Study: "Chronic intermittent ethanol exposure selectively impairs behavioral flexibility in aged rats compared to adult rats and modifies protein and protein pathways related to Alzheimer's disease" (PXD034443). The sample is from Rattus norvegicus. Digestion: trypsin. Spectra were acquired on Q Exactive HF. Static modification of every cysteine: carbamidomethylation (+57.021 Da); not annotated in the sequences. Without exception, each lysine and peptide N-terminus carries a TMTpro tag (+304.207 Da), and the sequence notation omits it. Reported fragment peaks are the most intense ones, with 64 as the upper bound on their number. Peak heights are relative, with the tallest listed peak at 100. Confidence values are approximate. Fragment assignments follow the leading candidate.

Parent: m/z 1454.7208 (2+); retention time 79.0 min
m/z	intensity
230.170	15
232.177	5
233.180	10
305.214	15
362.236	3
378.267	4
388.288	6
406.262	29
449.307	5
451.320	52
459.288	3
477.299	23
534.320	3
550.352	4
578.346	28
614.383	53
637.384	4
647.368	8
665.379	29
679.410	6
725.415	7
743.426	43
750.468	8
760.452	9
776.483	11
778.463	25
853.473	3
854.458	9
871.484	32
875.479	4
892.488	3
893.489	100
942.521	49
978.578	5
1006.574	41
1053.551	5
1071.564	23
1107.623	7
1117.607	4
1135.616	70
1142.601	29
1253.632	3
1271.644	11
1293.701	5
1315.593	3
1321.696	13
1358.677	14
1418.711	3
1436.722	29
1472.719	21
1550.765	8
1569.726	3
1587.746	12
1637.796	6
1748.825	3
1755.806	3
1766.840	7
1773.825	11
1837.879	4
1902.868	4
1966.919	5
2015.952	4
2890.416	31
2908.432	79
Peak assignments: {"893.489": "b6", "2908.432": "p", "1135.616": "b8", "614.383": "y2", "451.320": "y1", "942.521": "y5", "743.426": "y3", "1006.574": "b7", "871.484": "y4", "665.379": "b4", "1436.722": "b10", "406.262": "b1", "1142.601": "y7", "578.346": "b3", "778.463": "b5", "477.299": "b2", "1071.564": "y6", "1472.719": "y10", "305.214": "whole tag", "1358.677": "y9", "1321.696": "b9", "1587.746": "y11", "1773.825": "y12", "1271.644": "y8", "760.452": "b5-H2O", "854.458": "y4-NH3", "1550.765": "b11", "647.368": "b4-H2O", "750.468": "a5", "1107.623": "a8", "1766.840": "b13", "725.415": "y3-H2O", "1637.796": "b12", "449.307": "a2", "1966.919": "b15", "978.578": "a7", "1053.551": "y6-H2O", "1293.701": "a9", "1117.607": "b8-H2O", "1837.879": "b14", "637.384": "a4", "378.267": "a1", "1902.868": "y13", "2015.952": "y14", "875.479": "b6-H2O", "550.352": "a3", "1748.825": "b13-H2O", "1569.726": "y11-H2O", "853.473": "y4-H2O", "459.288": "b2-H2O", "1253.632": "y8-H2O", "1418.711": "b10-H2O", "1755.806": "y12-H2O"}
Match: TATSLDLEWDNSEAEAQEYK [99%]
Mods: only the fixed ones | Theoretical neutral mass: 2907.4271 Da | Share of listed intensity explained: 91% | Backbone bonds with an ion: 19 of 19 | Protein match: Tenascin-R (Tnr, Q05546) | Order taken from the database: none